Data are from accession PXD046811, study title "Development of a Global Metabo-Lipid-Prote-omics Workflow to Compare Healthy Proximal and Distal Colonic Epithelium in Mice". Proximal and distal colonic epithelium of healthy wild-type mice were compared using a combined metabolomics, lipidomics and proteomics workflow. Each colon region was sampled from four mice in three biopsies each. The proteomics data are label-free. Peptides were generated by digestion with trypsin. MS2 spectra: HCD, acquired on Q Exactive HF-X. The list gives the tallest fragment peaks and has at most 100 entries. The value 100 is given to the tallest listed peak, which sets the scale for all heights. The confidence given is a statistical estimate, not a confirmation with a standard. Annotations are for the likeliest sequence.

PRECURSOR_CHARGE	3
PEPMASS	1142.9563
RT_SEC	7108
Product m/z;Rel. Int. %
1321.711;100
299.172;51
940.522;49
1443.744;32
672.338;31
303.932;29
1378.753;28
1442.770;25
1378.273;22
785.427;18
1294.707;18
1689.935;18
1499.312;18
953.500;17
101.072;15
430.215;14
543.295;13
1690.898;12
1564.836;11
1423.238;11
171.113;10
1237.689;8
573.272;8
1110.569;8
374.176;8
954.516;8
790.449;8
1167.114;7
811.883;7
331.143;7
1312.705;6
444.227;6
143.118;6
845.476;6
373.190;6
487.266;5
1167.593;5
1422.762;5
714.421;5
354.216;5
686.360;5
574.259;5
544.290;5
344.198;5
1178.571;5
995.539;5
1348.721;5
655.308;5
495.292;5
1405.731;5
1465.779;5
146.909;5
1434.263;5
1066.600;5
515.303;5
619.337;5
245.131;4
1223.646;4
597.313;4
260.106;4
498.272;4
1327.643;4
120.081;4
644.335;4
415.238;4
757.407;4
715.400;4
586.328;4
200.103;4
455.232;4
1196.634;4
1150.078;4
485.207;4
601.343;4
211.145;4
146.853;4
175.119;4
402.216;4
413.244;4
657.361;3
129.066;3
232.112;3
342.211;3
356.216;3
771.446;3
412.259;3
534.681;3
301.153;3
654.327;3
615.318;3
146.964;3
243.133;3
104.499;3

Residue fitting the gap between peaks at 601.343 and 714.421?
The two peaks differ by 113.078; this matches leucine or isoleucine (L/I), residue mass 113.084.

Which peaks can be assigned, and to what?
Q immonium at 101.07; internal GA at 129.07; a2 at 143.12; b2 at 171.11; y1 at 175.12; internal AQ at 200.10; internal IP at 211.15; internal QM-CO at 232.11; internal LE at 243.13; internal ML at 245.13; internal QM at 260.11; b3 at 299.17; internal AQM at 331.14; internal LEI at 356.22; internal QML at 373.19; internal MLE at 374.18; a4 at 402.22; b4 at 430.22; internal AQML at 444.23; a5 at 515.30; b5 at 543.30; y6 at 601.34; y12^2 at 619.34; b6-H2O at 654.33; b6-NH3 at 655.31; b6 at 672.34; y7 at 714.42; b7 at 785.43; y17^2 at 845.48; y9 at 940.52; y19^2 at 995.54; y21^2 at 1110.57; y22^2 at 1167.11; y23^2 at 1223.65; y12 at 1237.69; y13 at 1294.71; y25-H2O^2 at 1312.71; y25^2 at 1321.71; b25-NH3^2 at 1348.72; y26^2 at 1378.27; y27-NH3^2 at 1434.26; y27^2 at 1442.77; y28^2 at 1499.31; y29^2 at 1564.84; y17 at 1689.94

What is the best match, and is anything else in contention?
VAQMLEIPVLLTEHYPQGLGPTVPELGAQGLR (near certain)